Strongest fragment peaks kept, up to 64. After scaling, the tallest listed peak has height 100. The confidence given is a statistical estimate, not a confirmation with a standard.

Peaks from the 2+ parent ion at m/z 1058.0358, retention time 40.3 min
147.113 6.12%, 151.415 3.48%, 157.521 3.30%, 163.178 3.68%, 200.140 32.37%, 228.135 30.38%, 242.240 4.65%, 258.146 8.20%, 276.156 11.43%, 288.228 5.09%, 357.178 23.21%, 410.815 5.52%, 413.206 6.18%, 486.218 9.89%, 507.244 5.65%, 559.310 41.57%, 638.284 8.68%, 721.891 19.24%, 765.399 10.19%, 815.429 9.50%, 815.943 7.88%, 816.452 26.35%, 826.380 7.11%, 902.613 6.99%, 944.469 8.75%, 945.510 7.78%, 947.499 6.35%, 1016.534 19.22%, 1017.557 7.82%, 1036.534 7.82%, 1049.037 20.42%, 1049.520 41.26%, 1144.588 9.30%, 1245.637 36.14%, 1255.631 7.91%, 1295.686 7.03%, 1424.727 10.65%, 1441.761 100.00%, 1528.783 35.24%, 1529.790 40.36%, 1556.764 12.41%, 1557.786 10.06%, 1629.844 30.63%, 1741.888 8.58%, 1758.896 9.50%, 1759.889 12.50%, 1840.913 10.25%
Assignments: 147.113 is y1 +K; 276.156 is y2 +E; 559.310 is y5 +PSV; 816.452 is y7 +RT; 945.510 is y8 +E; 1016.534 is y9 +A; 1144.588 is y10 +Q; 1245.637 is y11 +T; 1441.761 is y13 +PV; 1528.783 is y14 +S; 1629.844 is y15 +T; 815.429 is y15++; 1758.896 is y16 +E; 944.469 is y17++ +E; 228.135 is b2 +NL; 357.178 is b3 +E; 486.218 is b4 +E; 1556.764 is b14; 258.146 is y2-H2O; 1424.727 is y13-NH3; 1741.888 is y16-NH3; 200.140 is a2; 1049.037 is precursor-H2O++; 1049.520 is precursor-NH3++; 413.206 is int(PSVE); 1529.790 is y14 M+1; 1759.889 is y16 M+1
Candidates, best first:
1. NLEETSPVTQAERTPSVEK	0.99
Modifications: none; Formula: C88H147N25O35; Calculated monoisotopic mass: 2114.0491 Da; Precursor error: +3.7 ppm; Matched intensity: 80%; Protein match: Zinc finger protein 202 (ZNF202, O95125); Precursor neutral mass: 2114.057 Da; Order not shown by the fragments: N1-L2, P7-V8, R13-T14, P15-V17

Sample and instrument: Source species: Homo sapiens. Conditions of this sample: strain: U2OS; treatment: hydroxyurea; time: 2 h; extract: His10-SUMO-2 conjugate purification (denaturing). The protein sample was treated with trypsin for digestion. Note that fragmentation was by HCD.